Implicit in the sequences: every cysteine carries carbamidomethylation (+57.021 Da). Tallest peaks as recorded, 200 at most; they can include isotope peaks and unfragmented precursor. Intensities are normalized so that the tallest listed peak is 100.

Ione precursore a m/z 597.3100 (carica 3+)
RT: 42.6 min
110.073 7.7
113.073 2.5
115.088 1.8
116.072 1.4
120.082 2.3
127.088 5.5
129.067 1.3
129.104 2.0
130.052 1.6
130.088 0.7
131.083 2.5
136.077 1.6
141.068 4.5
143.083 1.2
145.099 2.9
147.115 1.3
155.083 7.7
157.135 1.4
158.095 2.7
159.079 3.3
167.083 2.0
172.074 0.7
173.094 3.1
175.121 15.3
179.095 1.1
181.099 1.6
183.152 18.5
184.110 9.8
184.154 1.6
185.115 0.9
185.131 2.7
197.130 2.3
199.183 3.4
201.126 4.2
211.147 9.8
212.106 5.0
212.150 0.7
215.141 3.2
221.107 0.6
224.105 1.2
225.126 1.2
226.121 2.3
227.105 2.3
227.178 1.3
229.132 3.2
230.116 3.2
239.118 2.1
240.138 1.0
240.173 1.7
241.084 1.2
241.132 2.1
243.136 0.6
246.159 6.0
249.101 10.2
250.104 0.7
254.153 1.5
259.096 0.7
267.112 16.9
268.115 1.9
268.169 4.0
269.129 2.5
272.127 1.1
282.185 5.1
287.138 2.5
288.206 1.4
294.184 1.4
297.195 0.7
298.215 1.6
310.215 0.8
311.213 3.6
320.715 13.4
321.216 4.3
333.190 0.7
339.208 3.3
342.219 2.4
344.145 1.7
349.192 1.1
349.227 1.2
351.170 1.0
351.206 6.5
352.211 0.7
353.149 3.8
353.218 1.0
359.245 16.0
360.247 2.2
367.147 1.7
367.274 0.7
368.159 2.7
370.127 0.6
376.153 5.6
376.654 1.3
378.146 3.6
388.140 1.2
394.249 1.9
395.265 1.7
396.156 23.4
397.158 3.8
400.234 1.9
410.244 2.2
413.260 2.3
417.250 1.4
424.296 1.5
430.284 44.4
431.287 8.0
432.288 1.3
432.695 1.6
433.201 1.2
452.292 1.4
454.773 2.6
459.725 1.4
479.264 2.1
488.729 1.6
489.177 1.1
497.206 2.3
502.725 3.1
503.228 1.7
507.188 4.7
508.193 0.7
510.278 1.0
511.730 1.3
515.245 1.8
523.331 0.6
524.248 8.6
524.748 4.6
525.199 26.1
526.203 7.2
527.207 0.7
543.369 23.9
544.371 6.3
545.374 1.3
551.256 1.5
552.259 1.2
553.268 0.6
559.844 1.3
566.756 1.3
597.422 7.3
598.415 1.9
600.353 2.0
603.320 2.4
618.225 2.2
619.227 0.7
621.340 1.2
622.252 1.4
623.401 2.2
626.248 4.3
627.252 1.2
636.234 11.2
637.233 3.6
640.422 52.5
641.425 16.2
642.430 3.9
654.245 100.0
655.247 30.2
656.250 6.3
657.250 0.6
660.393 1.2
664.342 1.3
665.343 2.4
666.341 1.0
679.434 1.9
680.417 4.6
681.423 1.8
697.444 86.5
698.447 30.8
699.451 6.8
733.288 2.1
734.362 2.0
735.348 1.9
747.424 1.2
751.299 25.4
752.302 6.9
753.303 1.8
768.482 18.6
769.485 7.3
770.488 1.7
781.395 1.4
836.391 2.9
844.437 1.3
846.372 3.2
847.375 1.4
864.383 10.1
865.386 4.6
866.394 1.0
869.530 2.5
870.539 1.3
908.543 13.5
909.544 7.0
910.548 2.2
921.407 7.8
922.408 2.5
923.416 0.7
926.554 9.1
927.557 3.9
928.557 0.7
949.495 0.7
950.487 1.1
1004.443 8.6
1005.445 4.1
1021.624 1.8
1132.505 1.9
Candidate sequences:
1. [Acetyl]-SHEEEPLGTAGPLALAR (confidence 99%)
PTMs: acetylation on the N-terminus | Mass error: +4.2 ppm | Bonds covered: 16 of 16 | Source protein: Mannose-1-phosphate guanylyltransferase catalytic subunit beta (GMPPB, Q9Y5P6) | Protein positions: 78-94 | Species: Homo sapiens | Observed mass: 1788.908 Da
Peak labels:
110.07	immonium H
127.09	int. GP-CO
129.07	int. AG
130.05	b1+
131.08	int. GT-CO
141.07	int. GT-H2O
145.10	int. TA-CO
155.08	int. GP
157.14	int. LA-CO
158.10	y1-NH3+
159.08	int. GT
173.09	int. TA
175.12	y1+
183.15	int. PL-CO
184.15	int. PL-CO isotope
185.13	int. LA
211.15	int. PL
212.11	int. GTA-H2O
212.15	int. PL isotope
226.12	int. AGP
227.11	int. EP
229.13	y2-NH3+
230.12	int. GTA
239.12	a2+
241.08	int. EE-H2O
246.16	y2+
249.10	b2-H2O+
250.10	b2-H2O+ isotope
259.10	int. EE
267.11	b2+
268.12	b2+ isotope
268.17	int. PLG
282.19	int. PLA
287.14	int. GTAG
298.22	int. LAL
320.72	y6++
321.22	y6++ isotope
339.21	int. AGPL
342.22	y3-NH3+
349.23	y7++
359.25	y3+
360.25	y3+ isotope
367.15	b6-H2O++
368.16	a3+
370.13	int. EEE-H2O
376.15	b6++
376.65	b6++ isotope
378.15	b3-H2O+
388.14	int. EEE
396.16	b3+
397.16	b3+ isotope
413.26	y4-NH3+
430.28	y4+
431.29	y4+ isotope
432.29	y4+ 2nd isotope
432.70	b7++
433.20	b7++ isotope
454.77	y10-H2O++
497.21	a4+
502.73	b9-H2O++
503.23	b9-H2O++ isotope
507.19	b4-H2O+
508.19	b4-H2O+ isotope
511.73	b9++
525.20	b4+
526.20	b4+ isotope
527.21	b4+ 2nd isotope
543.37	y5+
544.37	y5+ isotope
545.37	y5+ 2nd isotope
559.84	y12-H2O++
566.76	b11-H2O++
623.40	y6-NH3+
626.25	a5+
627.25	a5+ isotope
636.23	b5-H2O+
637.23	b5-H2O+ isotope
640.42	y6+
641.43	y6+ isotope
642.43	y6+ 2nd isotope
654.25	b5+
655.25	b5+ isotope
656.25	b5+ 2nd isotope
657.25	b5+ 3rd isotope
680.42	y7-NH3+
681.42	y7-NH3+ isotope
697.44	y7+
698.45	y7+ isotope
699.45	y7+ 2nd isotope
733.29	b6-H2O+
751.30	b6+
752.30	b6+ isotope
753.30	b6+ 2nd isotope
768.48	y8+
769.49	y8+ isotope
770.49	y8+ 2nd isotope
836.39	a7+
846.37	b7-H2O+
847.38	b7-H2O+ isotope
864.38	b7+
865.39	b7+ isotope
866.39	b7+ 2nd isotope
869.53	y9+
870.54	y9+ isotope
908.54	y10-H2O+
909.54	y10-H2O+ isotope
910.55	y10-H2O+ 2nd isotope
921.41	b8+
922.41	b8+ isotope
923.42	b8+ 2nd isotope
926.55	y10+
927.56	y10+ isotope
928.56	y10+ 2nd isotope
1004.44	b9-H2O+
1005.45	b9-H2O+ isotope
1021.62	y11-H2O+
1132.51	b11-H2O+

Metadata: The sample was sourced from Homo sapiens. Which fragmentation method? HCD.